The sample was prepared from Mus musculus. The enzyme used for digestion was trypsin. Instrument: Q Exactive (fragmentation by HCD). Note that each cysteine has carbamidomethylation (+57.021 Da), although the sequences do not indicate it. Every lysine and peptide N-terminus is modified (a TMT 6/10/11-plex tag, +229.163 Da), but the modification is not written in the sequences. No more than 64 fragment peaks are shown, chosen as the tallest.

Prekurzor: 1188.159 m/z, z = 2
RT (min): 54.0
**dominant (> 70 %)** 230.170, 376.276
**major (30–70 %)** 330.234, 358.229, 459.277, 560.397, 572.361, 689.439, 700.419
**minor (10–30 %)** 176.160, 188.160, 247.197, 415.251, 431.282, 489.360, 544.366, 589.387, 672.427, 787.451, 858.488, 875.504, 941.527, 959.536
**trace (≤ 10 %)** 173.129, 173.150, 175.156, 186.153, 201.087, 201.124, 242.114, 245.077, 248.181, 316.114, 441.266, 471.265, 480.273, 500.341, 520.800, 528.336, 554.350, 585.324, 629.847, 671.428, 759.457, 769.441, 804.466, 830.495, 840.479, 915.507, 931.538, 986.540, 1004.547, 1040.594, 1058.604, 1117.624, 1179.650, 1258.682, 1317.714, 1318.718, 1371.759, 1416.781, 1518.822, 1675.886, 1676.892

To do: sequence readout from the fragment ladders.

For the precursor at m/z 1188.159 in charge state 2+, the neutral mass is 2374.303 Da.

For the y series, read from the C-terminus and start from water plus a proton (19.018):
y1 376.276: +357.258 = K(+229.16)
y2 489.360: +113.084 = L/I
y3 560.397: +71.037 = A
y4 689.439: +129.042 = E
y5 804.466: +115.027 = D
y6 875.504: +71.038 = A
y7 1004.547: +129.043 = E
y8 1117.624: +113.077 = L/I
y10 1317.714: +200.090 = a gap (could be A + E, in either order)
y11 1416.781: +99.067 = V
y? 1675.886: +259.105 = a gap (could be C(+57.02) + V, or M + Q, in either order)
Spacing between the final y ion and MH+: 699.42 = an unassigned stretch

The b-ion series, read from the N-terminus, with a start of 1.007 (one proton):
b1 358.229: +357.222 = Q with the terminal +229.16
b2 459.277: +101.048 = T
b3 572.361: +113.084 = L/I
b4 700.419: +128.058 = Q
b5 787.451: +87.032 = S
b6 858.488: +71.037 = A
b7 959.536: +101.048 = T
b8 1058.604: +99.068 = V
b10 1258.682: +200.078 = a gap (could be A + E, in either order)
b11 1371.759: +113.077 = L/I

Result: QTLQSATV{200.078}LEADEALK, incomplete where a mass is shown. L is written for L/I.

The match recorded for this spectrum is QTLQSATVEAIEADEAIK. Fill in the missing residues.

Gap 200.078 -> EA (200.080)
Whole peptide: calculated 2374.300 Da, measured 2374.303.

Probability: 0.99
Peak identities: 230.170 is tag ion, 376.276 is y1, 358.229 is b1, 459.277 is b2, 700.419 is b4, 689.439 is y4, 330.234 is a1, 560.397 is y3, 572.361 is b3, 489.360 is y2, 787.451 is b5, 858.488 is b6, 959.536 is b7, 431.282 is a2, 875.504 is y6, 544.366 is a3, 672.427 is a4, 941.527 is b7-H2O, 671.428 is y4-H2O, 441.266 is b2-H2O, 769.441 is b5-H2O, 1258.682 is b10, 554.350 is b3-H2O, 1004.547 is y7, 1040.594 is b8-H2O, 804.466 is y5, 840.479 is b6-H2O, 1058.604 is b8, 1318.718 is y10 13C, 1317.714 is y10, 759.457 is a5, 830.495 is a6, 201.087 is int. EA, 1117.624 is y8, 931.538 is a7, 1371.759 is b11, 316.114 is int. EAD, 1179.650 is prec-NH3^2+, 1676.892 is y14 13C, 986.540 is y7-H2O, 201.124 is int. TV, 173.129 is int. TV-CO, 1416.781 is y11, 1675.886 is y14, 245.077 is int. DE